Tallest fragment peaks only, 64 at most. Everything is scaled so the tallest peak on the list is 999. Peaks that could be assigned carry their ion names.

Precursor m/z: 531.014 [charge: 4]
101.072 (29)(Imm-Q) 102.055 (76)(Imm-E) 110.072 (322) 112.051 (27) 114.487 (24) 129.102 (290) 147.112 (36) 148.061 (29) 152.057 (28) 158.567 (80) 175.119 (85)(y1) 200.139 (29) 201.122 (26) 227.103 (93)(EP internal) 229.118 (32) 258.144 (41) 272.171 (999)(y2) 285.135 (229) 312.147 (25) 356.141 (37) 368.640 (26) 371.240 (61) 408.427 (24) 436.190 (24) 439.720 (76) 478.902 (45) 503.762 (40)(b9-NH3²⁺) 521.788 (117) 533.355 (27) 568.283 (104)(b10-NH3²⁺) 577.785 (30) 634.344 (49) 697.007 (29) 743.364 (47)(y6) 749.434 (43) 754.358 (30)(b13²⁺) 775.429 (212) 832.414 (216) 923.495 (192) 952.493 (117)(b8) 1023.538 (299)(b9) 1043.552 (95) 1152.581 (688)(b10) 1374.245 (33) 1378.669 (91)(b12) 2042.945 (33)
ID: KREQQPANAEPEEQVDPR [fairly high, 90%]
Modified residues: none | Elemental formula: C87H141N29O33 | Calculated mass: 2120.0247 Da | Share of listed intensity explained: 51% | Cleavages seen: 7 of 17 | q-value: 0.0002 | Source protein: Ion-translocating oxidoreductase complex subunit C (rsxC, P77611) | Residues: 666-683 | Species: Escherichia coli | Observed mass: 2120.027 Da | Stretches of unproven order: K1-N8, P11-E12, Q14-D16

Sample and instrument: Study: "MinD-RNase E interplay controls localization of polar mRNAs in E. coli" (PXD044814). Source species: Escherichia coli. Sample details: strain: chi1488 (minicell-producing); material: minicells (cell poles); extract: anti-GFP pull-down of MS2-GFP-bound RNA, on-bead tryptic digest. For digestion, trypsin was used. Measured on Q Exactive Plus. Note that fragments of known charge are reported as if singly charged.